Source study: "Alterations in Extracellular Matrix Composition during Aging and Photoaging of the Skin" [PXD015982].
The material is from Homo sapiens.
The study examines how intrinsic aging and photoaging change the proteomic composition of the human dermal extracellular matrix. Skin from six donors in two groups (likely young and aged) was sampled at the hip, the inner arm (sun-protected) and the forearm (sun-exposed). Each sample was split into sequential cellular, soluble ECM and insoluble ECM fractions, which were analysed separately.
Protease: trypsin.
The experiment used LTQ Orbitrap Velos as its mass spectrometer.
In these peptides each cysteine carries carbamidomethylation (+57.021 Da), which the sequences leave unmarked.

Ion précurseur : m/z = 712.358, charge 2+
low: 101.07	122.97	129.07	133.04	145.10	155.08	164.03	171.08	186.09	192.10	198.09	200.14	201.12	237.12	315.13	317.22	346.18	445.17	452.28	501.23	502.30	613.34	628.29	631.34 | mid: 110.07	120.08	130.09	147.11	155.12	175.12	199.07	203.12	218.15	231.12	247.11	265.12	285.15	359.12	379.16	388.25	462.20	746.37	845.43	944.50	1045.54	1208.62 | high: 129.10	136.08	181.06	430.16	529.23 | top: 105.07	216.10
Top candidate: SQYTVVDENAVAK
Match probability: 99%
Runners-up: n/a
Calculated mass: 1422.6991 Da
Cleavages seen: 11 of 12
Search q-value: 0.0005
Neutral mass: 1422.701 Da
Cleavage: one end was not made by the enzyme
Residues the ladder does not order: S1-Q2
Fragment ions:
Q immonium	101.07
y1-H2O	129.10
y1-NH3	130.09
Y immonium	136.08
y1	147.11
internal NA	186.09
b2-H2O	198.09
b2-NH3	199.07
y2-H2O	200.14
y2-NH3	201.12
b2	216.10
y2	218.15
internal YT-CO	237.12
internal YT-H2O	247.11
internal YT	265.12
internal NAV	285.15
internal ENA	315.13
y3	317.22
internal DEN	359.12
b3	379.16
y4	388.25
internal DENA	430.16
b4-H2O	462.20
y5	502.30
y6	631.34
y7	746.37
y8	845.43
y9	944.50
y11	1208.62